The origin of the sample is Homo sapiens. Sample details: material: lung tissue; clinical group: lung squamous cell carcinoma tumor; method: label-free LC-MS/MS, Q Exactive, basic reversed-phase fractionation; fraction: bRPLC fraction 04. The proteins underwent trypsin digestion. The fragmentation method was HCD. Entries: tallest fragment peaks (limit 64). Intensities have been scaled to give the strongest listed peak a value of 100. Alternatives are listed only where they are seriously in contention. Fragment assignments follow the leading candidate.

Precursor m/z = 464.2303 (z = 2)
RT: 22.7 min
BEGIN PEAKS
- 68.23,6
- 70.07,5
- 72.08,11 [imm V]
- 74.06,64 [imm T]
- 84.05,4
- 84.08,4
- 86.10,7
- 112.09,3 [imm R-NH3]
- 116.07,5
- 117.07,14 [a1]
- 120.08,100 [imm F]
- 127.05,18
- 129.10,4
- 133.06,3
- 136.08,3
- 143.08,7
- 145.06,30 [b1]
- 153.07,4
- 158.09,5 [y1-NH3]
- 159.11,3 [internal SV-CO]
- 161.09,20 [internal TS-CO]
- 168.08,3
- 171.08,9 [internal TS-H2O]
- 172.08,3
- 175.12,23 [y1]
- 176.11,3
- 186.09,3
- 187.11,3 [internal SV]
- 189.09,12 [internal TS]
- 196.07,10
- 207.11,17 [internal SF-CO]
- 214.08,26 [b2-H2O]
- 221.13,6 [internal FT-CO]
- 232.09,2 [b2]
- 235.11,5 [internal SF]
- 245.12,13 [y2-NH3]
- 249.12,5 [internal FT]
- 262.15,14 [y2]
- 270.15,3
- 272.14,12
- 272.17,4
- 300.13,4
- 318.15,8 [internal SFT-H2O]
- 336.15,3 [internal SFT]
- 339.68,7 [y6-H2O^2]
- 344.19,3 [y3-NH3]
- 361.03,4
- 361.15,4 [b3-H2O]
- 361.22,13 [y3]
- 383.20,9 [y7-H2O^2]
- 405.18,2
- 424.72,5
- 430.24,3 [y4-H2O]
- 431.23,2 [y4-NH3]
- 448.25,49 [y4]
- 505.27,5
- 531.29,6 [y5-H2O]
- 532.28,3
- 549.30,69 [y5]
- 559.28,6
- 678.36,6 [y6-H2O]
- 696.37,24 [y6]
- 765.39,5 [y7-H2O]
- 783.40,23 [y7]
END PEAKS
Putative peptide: [Carbamyl]-TSFTSVSR [0.99]
Modified residues: carbamylation on the N-terminus | Formula: C38H62N12O15 | Theoretical neutral mass: 926.4458 Da | Explained intensity: 82% | Taxon: Homo sapiens